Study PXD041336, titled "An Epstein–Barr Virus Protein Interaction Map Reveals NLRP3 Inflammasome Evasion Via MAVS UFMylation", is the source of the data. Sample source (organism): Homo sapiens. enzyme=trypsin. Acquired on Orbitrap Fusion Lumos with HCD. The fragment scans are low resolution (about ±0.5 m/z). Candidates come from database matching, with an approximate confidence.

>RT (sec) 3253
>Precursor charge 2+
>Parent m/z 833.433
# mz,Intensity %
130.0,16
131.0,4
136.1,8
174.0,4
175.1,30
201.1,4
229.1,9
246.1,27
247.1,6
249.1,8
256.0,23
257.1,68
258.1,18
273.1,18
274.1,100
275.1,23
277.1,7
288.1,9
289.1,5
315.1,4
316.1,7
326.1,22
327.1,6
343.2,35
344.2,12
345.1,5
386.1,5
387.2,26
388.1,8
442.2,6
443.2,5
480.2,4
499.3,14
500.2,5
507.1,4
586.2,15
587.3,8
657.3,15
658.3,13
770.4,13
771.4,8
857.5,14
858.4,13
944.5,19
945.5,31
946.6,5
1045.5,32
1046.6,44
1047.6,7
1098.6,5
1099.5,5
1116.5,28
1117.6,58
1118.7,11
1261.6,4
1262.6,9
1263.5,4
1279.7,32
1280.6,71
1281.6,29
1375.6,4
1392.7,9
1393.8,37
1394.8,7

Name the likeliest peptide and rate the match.
EKKYQEDFNPLVR
Reliability: 98%

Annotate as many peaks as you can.
m/z 175.1: y1
m/z 274.1: y2
m/z 387.2: y3
m/z 1117.6: y9
m/z 1280.6: y10
m/z 258.1: b2
m/z 386.1: b3
m/z 1279.7: b10
m/z 1392.7: b11
m/z 257.1: y2-NH3
m/z 1099.5: y9-H2O
m/z 1261.6: b10-H2O
m/z 1375.6: b11-NH3
m/z 1262.6: y10-H2O or b10-NH3
m/z 136.1: immonium Y
m/z 388.1: y3 M+1
m/z 1118.7: y9 M+1
m/z 1281.6: y10 M+1